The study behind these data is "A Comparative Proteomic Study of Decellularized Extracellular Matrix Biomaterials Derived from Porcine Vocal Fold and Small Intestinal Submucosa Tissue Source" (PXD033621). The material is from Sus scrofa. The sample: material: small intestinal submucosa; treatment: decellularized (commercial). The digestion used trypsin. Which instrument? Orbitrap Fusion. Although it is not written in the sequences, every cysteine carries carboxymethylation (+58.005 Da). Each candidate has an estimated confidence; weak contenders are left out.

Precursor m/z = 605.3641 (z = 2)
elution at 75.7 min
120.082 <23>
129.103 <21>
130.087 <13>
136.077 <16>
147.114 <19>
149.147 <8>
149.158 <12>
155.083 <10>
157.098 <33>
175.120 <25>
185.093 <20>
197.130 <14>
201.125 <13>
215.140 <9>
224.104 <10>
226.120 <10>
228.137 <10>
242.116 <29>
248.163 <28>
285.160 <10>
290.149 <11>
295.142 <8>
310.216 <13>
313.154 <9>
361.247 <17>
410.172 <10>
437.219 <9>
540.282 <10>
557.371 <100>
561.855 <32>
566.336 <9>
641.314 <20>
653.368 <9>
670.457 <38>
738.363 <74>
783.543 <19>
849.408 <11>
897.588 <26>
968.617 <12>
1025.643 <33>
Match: SPGANLLPVLTK
Assignment confidence: 99%
Backbone bonds with an ion: 10 of 11
Precursor neutral mass: 1208.714 Da
Order not shown by the fragments: P8-V9
Annotation:
120.082 <23> <?>
129.103 <21> <y1-18>
130.087 <13> <y1-17>
136.077 <16> <?>
147.114 <19> <y1>
149.147 <8> <?>
149.158 <12> <?>
155.083 <10> <PG internal>
157.098 <33> <a2>
175.120 <25> <?>
185.093 <20> <b2>
197.130 <14> <PV internal>
201.125 <13> <?>
215.140 <9> <LT internal>
224.104 <10> <b3-18>
226.120 <10> <PGA internal>
228.137 <10> <NL internal>
242.116 <29> <b3>
248.163 <28> <y2>
285.160 <10> <a4>
290.149 <11> <?>
295.142 <8> <b4-18>
310.216 <13> <LPV internal>
313.154 <9> <b4>
361.247 <17> <y3>
410.172 <10> <b5-17>
437.219 <9> <?>
540.282 <10> <b6>
557.371 <100> <y5>
561.855 <32> <y11^2+>
566.336 <9> <PGANLL internal>
641.314 <20> <?>
653.368 <9> <b7>
670.457 <38> <y6>
738.363 <74> <?>
783.543 <19> <y7>
849.408 <11> <?>
897.588 <26> <y8>
968.617 <12> <y9>
1025.643 <33> <y10>